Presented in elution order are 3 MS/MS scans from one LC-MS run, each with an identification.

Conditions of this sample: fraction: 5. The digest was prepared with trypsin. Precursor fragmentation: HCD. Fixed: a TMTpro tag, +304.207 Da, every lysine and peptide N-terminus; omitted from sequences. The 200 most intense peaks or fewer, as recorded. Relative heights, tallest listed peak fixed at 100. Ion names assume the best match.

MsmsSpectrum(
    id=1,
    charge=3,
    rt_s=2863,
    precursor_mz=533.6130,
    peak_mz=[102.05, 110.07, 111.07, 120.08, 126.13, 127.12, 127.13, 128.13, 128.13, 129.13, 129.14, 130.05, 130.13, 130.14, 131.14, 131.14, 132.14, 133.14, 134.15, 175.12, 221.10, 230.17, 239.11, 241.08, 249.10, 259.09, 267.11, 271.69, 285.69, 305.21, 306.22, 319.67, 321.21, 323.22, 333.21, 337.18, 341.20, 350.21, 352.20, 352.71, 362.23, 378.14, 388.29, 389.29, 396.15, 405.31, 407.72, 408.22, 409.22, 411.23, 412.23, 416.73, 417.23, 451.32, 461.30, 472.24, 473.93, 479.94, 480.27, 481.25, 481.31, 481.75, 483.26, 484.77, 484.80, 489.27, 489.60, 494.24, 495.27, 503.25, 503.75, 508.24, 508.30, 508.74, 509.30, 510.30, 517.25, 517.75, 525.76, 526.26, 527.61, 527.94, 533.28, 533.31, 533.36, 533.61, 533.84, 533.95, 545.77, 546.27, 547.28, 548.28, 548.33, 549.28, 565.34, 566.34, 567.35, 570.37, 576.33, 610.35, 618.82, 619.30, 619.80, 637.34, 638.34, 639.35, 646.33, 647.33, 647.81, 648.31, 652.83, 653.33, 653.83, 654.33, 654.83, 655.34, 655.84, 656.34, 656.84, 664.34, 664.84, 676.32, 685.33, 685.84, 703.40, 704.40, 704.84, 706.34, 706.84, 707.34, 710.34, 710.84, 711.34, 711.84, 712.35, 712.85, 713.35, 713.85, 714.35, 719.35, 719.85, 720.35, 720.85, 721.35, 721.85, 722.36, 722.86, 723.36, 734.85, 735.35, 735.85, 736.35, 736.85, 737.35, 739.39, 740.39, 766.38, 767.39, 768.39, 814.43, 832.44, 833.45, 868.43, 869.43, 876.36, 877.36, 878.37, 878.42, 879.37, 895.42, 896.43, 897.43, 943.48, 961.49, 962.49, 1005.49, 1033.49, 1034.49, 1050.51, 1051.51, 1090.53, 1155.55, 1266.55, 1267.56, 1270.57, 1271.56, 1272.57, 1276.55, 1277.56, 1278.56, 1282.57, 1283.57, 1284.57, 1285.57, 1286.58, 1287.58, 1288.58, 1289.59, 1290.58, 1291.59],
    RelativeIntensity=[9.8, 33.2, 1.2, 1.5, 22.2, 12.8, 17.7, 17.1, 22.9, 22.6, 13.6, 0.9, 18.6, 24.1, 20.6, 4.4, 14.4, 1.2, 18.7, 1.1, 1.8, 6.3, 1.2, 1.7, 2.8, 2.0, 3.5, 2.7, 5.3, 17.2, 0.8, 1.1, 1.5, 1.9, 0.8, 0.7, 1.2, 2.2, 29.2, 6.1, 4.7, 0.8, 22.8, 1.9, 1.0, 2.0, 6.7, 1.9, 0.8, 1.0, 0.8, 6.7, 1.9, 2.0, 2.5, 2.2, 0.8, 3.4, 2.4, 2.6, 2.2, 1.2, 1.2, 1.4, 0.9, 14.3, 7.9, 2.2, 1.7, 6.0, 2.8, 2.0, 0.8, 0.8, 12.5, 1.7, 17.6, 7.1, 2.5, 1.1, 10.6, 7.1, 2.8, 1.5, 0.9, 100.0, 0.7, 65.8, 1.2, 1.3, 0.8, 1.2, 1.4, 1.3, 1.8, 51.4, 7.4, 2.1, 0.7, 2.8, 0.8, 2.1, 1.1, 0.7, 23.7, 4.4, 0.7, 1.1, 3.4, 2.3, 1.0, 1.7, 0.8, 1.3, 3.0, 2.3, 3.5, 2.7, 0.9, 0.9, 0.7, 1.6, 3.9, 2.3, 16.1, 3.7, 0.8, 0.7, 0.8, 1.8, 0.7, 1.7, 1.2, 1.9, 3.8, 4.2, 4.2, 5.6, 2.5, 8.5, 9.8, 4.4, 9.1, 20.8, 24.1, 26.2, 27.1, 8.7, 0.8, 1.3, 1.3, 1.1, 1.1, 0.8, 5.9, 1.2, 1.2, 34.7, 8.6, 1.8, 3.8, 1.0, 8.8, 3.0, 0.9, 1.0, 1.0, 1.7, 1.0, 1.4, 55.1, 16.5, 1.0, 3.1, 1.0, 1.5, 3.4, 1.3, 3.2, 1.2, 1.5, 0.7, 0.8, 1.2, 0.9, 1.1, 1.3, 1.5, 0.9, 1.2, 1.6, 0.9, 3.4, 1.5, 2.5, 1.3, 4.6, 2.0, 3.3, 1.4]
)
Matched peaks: 566.34 -> y2 +KD, 703.40 -> y3 +H, 352.20 -> y3^2+, 832.44 -> y4 +E, 416.73 -> y4^2+, 961.49 -> y5 +E, 481.25 -> y5^2+, 1090.53 -> y6 +E, 545.77 -> y6^2+, 619.30 -> y7^2+ +F, 362.23 -> b1 +G, 509.30 -> b2 +F, 638.34 -> b3 +E, 767.39 -> b4 +E, 896.43 -> b5 +E, 1033.49 -> b6 +H, 517.25 -> b6^2+, 548.33 -> y2-H2O, 814.43 -> y4-H2O, 407.72 -> y4-H2O^2+, 943.48 -> y5-H2O, 472.24 -> y5-H2O^2+, 878.42 -> b5-H2O, 508.24 -> b6-H2O^2+, 481.31 -> a2, 610.35 -> a3, 739.39 -> a4, 868.43 -> a5, 1005.49 -> a6, 527.61 -> precursor-H2O^3+, 533.61 -> precursor^3+, 239.11 -> internal-EH-CO, 241.08 -> internal-EE-H2O, 249.10 -> internal-EH-H2O, 259.09 -> internal-EE, 267.11 -> internal-EH, 378.14 -> internal-EEH-H2O, 396.15 -> internal-EEH, 570.37 -> internal-HK, 102.05 -> imm E, 110.07 -> imm H, 120.08 -> imm F, 305.21 -> cleaved tag, 126.13 -> reporter, 127.12 -> reporter, 127.13 -> reporter, 128.13 -> reporter, 128.13 -> reporter, 129.13 -> reporter, 129.14 -> reporter, 130.13 -> reporter, 130.14 -> reporter, 131.14 -> reporter, 131.14 -> reporter, 132.14 -> reporter, 133.14 -> reporter, 134.15 -> reporter, 111.07 -> imm H M+1, 306.22 -> cleaved tag M+1, 352.71 -> y3^2+ M+1, 408.22 -> y4-H2O^2+ M+1, 417.23 -> y4^2+ M+1, 481.75 -> y5^2+ M+1, 508.74 -> b6-H2O^2+ M+1, 510.30 -> b2 M+1, 517.75 -> b6^2+ M+1, 527.94 -> precursor-H2O^3+ M+1, 533.95 -> precursor^3+ M+1, 567.35 -> y2 M+1, 619.80 -> y7^2+ M+1, 639.35 -> b3 M+1, 704.40 -> y3 M+1, 740.39 -> a4 M+1, 768.39 -> b4 M+1, 833.45 -> y4 M+1, 869.43 -> a5 M+1, 897.43 -> b5 M+1, 962.49 -> y5 M+1, 1034.49 -> b6 M+1
Shortlist:
  GFEEEHKD | confident, 99%
Calculated monoisotopic mass: 1597.8233 Da

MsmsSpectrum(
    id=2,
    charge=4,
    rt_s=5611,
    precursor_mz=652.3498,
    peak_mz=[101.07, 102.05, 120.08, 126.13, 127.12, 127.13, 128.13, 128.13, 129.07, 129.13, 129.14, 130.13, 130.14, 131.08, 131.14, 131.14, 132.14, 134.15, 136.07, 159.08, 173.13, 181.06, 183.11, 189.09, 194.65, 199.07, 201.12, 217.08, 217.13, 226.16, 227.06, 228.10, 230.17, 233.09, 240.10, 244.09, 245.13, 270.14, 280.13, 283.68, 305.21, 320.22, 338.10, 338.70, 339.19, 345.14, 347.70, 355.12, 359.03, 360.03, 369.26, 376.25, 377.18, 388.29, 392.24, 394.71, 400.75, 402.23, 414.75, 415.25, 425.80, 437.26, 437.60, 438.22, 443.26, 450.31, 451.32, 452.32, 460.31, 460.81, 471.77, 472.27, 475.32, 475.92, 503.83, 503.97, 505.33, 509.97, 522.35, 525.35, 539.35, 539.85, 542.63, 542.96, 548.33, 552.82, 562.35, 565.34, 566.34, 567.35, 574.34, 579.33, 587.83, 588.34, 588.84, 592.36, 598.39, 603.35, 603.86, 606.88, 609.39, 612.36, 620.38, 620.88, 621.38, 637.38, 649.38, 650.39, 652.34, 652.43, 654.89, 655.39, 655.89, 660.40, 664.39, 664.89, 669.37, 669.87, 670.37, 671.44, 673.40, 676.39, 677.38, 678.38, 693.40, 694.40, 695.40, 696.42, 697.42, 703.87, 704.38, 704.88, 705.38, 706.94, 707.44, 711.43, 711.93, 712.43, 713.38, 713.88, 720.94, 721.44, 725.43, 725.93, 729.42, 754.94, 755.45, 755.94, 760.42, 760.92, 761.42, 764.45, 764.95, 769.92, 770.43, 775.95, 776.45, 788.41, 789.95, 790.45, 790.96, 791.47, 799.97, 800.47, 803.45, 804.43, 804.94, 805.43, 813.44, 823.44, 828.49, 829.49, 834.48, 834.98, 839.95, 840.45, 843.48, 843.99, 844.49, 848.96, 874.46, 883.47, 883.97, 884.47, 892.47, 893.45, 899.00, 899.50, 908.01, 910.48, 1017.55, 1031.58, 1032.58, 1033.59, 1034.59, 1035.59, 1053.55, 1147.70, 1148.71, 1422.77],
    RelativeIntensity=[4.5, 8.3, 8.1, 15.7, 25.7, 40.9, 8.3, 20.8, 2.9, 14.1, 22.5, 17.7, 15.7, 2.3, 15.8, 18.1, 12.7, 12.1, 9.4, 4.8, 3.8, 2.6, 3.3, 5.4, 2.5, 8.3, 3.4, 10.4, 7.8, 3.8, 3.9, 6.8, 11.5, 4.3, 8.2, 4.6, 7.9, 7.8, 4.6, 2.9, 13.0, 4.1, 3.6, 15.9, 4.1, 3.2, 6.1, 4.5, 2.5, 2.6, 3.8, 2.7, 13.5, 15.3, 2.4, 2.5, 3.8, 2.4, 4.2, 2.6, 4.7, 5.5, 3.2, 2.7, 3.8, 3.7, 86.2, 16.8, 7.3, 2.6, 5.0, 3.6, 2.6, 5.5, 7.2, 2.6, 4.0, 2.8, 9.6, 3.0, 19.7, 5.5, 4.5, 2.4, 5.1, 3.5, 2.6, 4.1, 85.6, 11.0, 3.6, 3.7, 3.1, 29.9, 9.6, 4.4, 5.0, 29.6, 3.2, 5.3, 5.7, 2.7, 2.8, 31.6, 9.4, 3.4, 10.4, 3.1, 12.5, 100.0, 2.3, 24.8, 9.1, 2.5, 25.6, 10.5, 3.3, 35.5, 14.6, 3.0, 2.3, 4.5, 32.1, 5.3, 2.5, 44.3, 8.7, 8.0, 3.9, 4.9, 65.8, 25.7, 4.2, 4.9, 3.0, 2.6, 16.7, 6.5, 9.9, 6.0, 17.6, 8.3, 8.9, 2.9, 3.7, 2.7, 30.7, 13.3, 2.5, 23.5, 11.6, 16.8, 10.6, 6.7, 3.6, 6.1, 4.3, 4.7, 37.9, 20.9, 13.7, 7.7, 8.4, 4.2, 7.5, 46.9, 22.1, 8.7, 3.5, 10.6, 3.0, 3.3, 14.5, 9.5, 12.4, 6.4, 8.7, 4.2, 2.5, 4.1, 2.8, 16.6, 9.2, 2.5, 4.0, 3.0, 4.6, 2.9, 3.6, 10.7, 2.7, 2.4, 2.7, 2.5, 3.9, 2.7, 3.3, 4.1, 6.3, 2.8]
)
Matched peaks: 451.32 -> y1 +K, 226.16 -> y1^2+, 566.34 -> y2 +D, 283.68 -> y2^2+, 694.40 -> y3 +Q, 347.70 -> y3^2+, 823.44 -> y4 +E, 910.48 -> y5 +S, 369.26 -> b1^2+ +K, 425.80 -> b2^2+ +L, 552.82 -> b4^2+ +S(ph)S, 588.34 -> b5^2+ +A, 669.87 -> b6^2+ +Y, 713.38 -> b7^2+ +S, 769.92 -> b8^2+ +L, 813.44 -> b9^2+ +S, 848.96 -> b10^2+ +A, 892.47 -> b11^2+ +S, 548.33 -> y2-H2O, 676.39 -> y3-H2O, 677.38 -> y3-NH3, 338.70 -> y3-H2O^2+, 339.19 -> y3-NH3^2+, 805.43 -> y4-H2O, 893.45 -> y5-NH3, 460.31 -> b3-H3PO4^2+, 503.83 -> b4-H3PO4^2+, 539.35 -> b5-H3PO4^2+, 579.33 -> b5-H2O^2+, 620.88 -> b6-H3PO4^2+, 664.39 -> b7-H3PO4^2+, 704.38 -> b7-H2O^2+, 720.94 -> b8-H3PO4^2+, 760.92 -> b8-H2O^2+, 764.45 -> b9-H3PO4^2+, 804.43 -> b9-H2O^2+, 799.97 -> b10-H3PO4^2+, 839.95 -> b10-H2O^2+, 843.48 -> b11-H3PO4^2+, 883.47 -> b11-H2O^2+, 908.01 -> b12-H3PO4^2+, 131.08 -> internal-SA-CO, 159.08 -> internal-SA, 173.13 -> internal-SL-CO, 183.11 -> internal-SL-H2O, 189.09 -> internal-SE-CO, 199.07 -> internal-SE-H2O, 201.12 -> internal-SL, 217.08 -> internal-SE, 244.09 -> internal-QD, 345.14 -> internal-SEQ, 101.07 -> imm Q, 102.05 -> imm E, 136.07 -> imm Y, 305.21 -> cleaved tag, 126.13 -> reporter, 127.12 -> reporter, 127.13 -> reporter, 128.13 -> reporter, 128.13 -> reporter, 129.13 -> reporter, 129.14 -> reporter, 130.13 -> reporter, 130.14 -> reporter, 131.14 -> reporter, 131.14 -> reporter, 132.14 -> reporter, 134.15 -> reporter, 452.32 -> y1 M+1, 460.81 -> b3-H3PO4^2+ M+1, 539.85 -> b5-H3PO4^2+ M+1, 567.35 -> y2 M+1, 588.84 -> b5^2+ M+1, 621.38 -> b6-H3PO4^2+ M+1, 664.89 -> b7-H3PO4^2+ M+1, 670.37 -> b6^2+ M+1, 678.38 -> y3-NH3 M+1, 695.40 -> y3 M+1, 704.88 -> b7-H2O^2+ M+1, 705.38 -> b7-H2O^2+ M+2, 713.88 -> b7^2+ M+1, 721.44 -> b8-H3PO4^2+ M+1, 761.42 -> b8-H2O^2+ M+1, 764.95 -> b9-H3PO4^2+ M+1, 770.43 -> b8^2+ M+1, 800.47 -> b10-H3PO4^2+ M+1, 804.94 -> b9-H2O^2+ M+1, 840.45 -> b10-H2O^2+ M+1, 843.99 -> b11-H3PO4^2+ M+1, 844.49 -> b11-H3PO4^2+ M+2, 883.97 -> b11-H2O^2+ M+1, 884.47 -> b11-H2O^2+ M+2
Shortlist:
  KLS(ph)SAYSLSASEQDK | probable, 90%
  KLSS(ph)AYSLSASEQDK | unlikely, 5%
Same sequence; the site is what is uncertain.
Calculated monoisotopic mass: 2605.3822 Da

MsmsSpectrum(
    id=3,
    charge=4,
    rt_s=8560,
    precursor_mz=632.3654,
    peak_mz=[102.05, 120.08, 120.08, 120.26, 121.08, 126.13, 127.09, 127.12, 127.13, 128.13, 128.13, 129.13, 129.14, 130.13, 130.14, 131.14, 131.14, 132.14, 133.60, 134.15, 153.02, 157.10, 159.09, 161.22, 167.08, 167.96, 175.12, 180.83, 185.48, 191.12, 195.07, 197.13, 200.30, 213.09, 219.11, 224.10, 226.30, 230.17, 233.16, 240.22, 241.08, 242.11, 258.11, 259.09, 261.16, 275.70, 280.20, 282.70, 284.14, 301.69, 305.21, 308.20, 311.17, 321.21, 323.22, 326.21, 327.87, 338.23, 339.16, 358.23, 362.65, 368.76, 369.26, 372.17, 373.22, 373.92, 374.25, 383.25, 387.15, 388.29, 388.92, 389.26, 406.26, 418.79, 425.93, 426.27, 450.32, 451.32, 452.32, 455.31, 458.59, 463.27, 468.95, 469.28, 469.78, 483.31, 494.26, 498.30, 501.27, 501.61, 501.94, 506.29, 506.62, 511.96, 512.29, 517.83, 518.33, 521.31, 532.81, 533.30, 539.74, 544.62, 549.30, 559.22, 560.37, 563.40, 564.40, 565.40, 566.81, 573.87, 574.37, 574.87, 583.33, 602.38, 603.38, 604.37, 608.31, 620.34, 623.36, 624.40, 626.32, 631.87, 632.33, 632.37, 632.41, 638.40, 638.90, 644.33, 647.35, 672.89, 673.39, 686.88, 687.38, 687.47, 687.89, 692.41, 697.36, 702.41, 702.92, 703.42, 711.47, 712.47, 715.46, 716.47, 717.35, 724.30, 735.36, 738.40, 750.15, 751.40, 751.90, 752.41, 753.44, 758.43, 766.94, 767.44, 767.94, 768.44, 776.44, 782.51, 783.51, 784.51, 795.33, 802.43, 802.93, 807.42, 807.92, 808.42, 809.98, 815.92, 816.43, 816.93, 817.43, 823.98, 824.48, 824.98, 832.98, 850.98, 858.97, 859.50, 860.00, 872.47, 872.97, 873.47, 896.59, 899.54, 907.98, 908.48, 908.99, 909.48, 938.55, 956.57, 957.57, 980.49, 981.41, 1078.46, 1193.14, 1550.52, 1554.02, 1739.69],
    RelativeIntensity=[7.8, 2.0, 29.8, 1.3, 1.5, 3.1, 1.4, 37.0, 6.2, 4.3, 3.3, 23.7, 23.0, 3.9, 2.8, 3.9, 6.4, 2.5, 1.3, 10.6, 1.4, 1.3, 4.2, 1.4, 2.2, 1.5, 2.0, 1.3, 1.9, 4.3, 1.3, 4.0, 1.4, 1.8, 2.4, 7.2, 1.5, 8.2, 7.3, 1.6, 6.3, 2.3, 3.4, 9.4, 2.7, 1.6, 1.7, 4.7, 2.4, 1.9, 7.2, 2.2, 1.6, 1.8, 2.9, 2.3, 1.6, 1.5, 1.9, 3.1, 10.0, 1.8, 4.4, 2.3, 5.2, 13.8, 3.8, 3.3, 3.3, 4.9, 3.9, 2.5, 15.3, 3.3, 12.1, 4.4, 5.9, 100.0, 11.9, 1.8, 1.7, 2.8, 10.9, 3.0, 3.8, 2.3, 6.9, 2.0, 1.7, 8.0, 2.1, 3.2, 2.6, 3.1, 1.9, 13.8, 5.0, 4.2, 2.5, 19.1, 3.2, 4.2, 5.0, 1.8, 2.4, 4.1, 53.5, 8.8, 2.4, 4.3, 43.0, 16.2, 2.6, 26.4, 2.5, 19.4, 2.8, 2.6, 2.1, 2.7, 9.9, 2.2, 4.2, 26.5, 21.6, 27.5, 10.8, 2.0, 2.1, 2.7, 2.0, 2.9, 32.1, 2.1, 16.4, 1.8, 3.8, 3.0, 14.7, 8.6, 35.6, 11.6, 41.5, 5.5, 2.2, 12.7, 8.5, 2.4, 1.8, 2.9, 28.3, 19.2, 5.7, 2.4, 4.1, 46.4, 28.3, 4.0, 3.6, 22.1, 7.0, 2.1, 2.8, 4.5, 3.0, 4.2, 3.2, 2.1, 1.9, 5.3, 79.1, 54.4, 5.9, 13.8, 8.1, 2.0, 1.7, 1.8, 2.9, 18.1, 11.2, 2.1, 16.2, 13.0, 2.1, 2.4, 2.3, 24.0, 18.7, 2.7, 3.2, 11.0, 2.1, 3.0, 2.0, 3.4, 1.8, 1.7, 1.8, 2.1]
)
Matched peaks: 451.32 -> y1 +K, 564.40 -> y2 +L, 282.70 -> y2^2+, 711.47 -> y3 +F, 782.51 -> y4 +A, 369.26 -> b1^2+ +K, 418.79 -> b2^2+ +V, 483.31 -> b3^2+ +E, 566.81 -> b4^2+ +S(ph), 623.36 -> b5^2+ +L, 687.38 -> b6^2+ +Q, 751.90 -> b7^2+ +E, 816.43 -> b8^2+ +E, 872.97 -> b9^2+ +I, 908.48 -> b10^2+ +A, 383.25 -> y4-NH3^2+, 517.83 -> b4-H3PO4^2+, 574.37 -> b5-H3PO4^2+, 638.40 -> b6-H3PO4^2+, 702.92 -> b7-H3PO4^2+, 767.44 -> b8-H3PO4^2+, 807.42 -> b8-H2O^2+, 823.98 -> b9-H3PO4^2+, 859.50 -> b10-H3PO4^2+, 632.37 -> precursor^4+, 191.12 -> internal-AF-CO, 219.11 -> internal-AF, 233.16 -> internal-FL-CO, 241.08 -> internal-EE-H2O, 258.11 -> internal-QE, 259.09 -> internal-EE, 261.16 -> internal-FL, 372.17 -> internal-EEI, 387.15 -> internal-QEE, 102.05 -> imm E, 120.08 -> imm F, 305.21 -> cleaved tag, 126.13 -> reporter, 127.12 -> reporter, 127.13 -> reporter, 128.13 -> reporter, 128.13 -> reporter, 129.13 -> reporter, 129.14 -> reporter, 130.13 -> reporter, 130.14 -> reporter, 131.14 -> reporter, 131.14 -> reporter, 132.14 -> reporter, 134.15 -> reporter, 121.08 -> imm F M+1, 452.32 -> y1 M+1, 518.33 -> b4-H3PO4^2+ M+1, 565.40 -> y2 M+1, 574.87 -> b5-H3PO4^2+ M+1, 638.90 -> b6-H3PO4^2+ M+1, 687.89 -> b6^2+ M+1, 703.42 -> b7-H3PO4^2+ M+1, 712.47 -> y3 M+1, 752.41 -> b7^2+ M+1, 767.94 -> b8-H3PO4^2+ M+1, 768.44 -> b8-H3PO4^2+ M+2, 783.51 -> y4 M+1, 784.51 -> y4 M+2, 807.92 -> b8-H2O^2+ M+1, 808.42 -> b8-H2O^2+ M+2, 816.93 -> b8^2+ M+1, 817.43 -> b8^2+ M+2, 824.48 -> b9-H3PO4^2+ M+1, 824.98 -> b9-H3PO4^2+ M+2, 860.00 -> b10-H3PO4^2+ M+1, 873.47 -> b9^2+ M+1, 908.99 -> b10^2+ M+1, 909.48 -> b10^2+ M+2
Shortlist:
  KVES(ph)LQEEIAFLK | confident, 99%
Calculated monoisotopic mass: 2525.4328 Da